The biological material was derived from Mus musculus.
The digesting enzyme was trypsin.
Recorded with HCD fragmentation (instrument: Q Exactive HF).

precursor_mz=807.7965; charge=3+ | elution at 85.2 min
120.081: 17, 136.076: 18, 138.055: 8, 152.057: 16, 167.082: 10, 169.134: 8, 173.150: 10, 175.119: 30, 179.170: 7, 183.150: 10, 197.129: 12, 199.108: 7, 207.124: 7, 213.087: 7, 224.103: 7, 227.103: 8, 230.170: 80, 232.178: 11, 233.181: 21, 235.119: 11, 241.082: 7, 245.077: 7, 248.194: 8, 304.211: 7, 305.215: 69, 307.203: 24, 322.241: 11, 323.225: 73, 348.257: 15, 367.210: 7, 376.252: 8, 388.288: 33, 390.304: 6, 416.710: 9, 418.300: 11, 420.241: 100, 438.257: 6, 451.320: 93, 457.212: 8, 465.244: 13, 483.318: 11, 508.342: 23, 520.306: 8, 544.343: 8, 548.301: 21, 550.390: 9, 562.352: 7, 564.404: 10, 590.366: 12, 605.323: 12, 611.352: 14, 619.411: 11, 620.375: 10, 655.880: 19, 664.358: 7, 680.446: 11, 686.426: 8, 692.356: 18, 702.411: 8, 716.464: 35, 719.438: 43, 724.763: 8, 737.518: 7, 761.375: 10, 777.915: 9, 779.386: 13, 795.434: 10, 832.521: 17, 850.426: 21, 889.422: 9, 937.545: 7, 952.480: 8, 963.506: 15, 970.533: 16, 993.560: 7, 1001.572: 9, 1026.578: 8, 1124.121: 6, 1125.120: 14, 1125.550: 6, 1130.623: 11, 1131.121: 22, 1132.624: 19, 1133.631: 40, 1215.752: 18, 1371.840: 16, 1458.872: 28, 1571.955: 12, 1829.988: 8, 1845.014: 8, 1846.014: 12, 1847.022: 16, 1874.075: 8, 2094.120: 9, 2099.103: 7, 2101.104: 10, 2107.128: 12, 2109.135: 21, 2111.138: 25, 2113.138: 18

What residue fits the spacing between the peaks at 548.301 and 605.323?
Here the gap is 57.022, a match for glycine (G) with its residue mass of 57.021.

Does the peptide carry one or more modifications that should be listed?
Yes, the peptide is modified: a TMTpro tag on the N-terminus and a TMTpro tag on K19.

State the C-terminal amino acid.
K (lysine).

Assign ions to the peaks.
451.320 = y1; 508.342 = y2; 719.438 = y4; 832.521 = y5; 1215.752 = y9; 1371.840 = y11; 686.426 = y11^2; 1458.872 = y12; 1571.955 = y13; 1874.075 = y17; 937.545 = y17^2; 1001.572 = y18^2; 420.241 = b1; 548.301 = b2; 605.323 = b3; 692.356 = b4; 779.386 = b5; 850.426 = b6; 963.506 = b7; 795.434 = b14^2; 702.411 = y4-NH3; 761.375 = b5-H2O; 520.306 = a2; 664.358 = a4; 305.215 = cleaved tag

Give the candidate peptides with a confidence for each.
[+304.2071]-DQGSSALSGVGGIRLPNGK[+304.2071] (prob. 99%)

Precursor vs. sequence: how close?
Calculated m/z 807.7950 implies an error of +1.8 ppm.

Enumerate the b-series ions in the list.
b1, b2, b3, b4, b5, b6, b7 and b14.